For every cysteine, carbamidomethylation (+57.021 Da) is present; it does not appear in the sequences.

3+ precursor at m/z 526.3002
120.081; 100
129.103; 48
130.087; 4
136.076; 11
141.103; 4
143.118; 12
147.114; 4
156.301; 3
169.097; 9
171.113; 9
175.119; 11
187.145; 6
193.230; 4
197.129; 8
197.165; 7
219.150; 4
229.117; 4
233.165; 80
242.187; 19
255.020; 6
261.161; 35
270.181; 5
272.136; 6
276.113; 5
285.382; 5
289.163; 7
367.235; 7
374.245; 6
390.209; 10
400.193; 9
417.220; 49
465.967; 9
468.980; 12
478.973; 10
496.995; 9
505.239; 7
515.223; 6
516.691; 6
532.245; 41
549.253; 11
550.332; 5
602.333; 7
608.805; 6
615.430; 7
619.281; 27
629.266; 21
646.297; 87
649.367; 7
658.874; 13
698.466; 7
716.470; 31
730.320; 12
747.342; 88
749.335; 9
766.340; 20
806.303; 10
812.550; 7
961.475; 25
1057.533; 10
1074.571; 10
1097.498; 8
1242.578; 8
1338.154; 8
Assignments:
175.119 y1
289.163 y2
272.136 y2-NH3
What it could be:
- KRMSLTLKSN(deam)KNR, low, 55%

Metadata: Source organism: Homo sapiens. The digest was prepared with trypsin. For these spectra the fragmentation method was HCD.